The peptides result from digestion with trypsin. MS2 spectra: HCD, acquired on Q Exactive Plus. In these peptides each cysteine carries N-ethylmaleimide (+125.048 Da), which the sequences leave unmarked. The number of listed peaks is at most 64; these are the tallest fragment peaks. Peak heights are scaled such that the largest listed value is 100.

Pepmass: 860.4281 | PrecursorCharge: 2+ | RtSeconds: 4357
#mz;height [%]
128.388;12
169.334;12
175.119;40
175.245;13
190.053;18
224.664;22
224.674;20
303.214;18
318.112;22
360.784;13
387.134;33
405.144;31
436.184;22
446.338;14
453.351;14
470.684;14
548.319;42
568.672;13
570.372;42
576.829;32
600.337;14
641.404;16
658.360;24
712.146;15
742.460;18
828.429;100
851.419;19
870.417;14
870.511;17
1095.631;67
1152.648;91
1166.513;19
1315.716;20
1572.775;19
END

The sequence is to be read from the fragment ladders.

Precursor m/z = 860.4281, charge = 2+, neutral mass = 1718.842 Da.

y series, read from the C-terminus, beginning at water plus a proton (19.018):
y1 175.119: +156.101 = R
y2 303.214: +128.095 = K
y(n) 570.372: +267.158 = an unread stretch
y(n) 641.404: +71.032 = A
y(n) 742.460: +101.056 = T
y(n) 870.511: +128.051 = Q
y(n) 1095.631: +225.120 = a gap that may be P + Q (this step gives no order)
y(n) 1152.648: +57.017 = G
y(n) 1315.716: +163.068 = Y
Delta mass, final y ion to intact peptide (MH+): 404.13 = an unread stretch

b-ion ladder, read starting at the N-terminus, from a single proton (1.007):
b1 190.053: +189.046 = M(+15.99) with the terminal +42.01
b2 318.112: +128.059 = Q
b3 405.144: +87.032 = S

These steps get as far as (ac)-M(ox)QSYG(225.120 Da)QTA(267.158 Da)KR, leaving the gaps open.

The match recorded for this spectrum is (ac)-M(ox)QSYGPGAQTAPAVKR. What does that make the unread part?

225.120 = PGA (calculated 225.111)
267.158 = PAV (calculated 267.158)
Total: 1718.841 Da calculated, 1718.842 Da from the precursor.

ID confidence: 99%
Annotated peaks: {"parent-CH4SO++": 828.429, "y12": 1152.648, "y11": 1095.631, "y11++": 548.319, "y5": 570.372, "y1": 175.119, "b3-H2O": 387.134, "y12++": 576.829, "b3": 405.144, "y13++": 658.360, "b2": 318.112, "int. QSYG": 436.184, "y13": 1315.716, "parent-H2O++": 851.419, "b1": 190.053, "y2": 303.214, "y7": 742.460, "y8": 870.511, "y6": 641.404}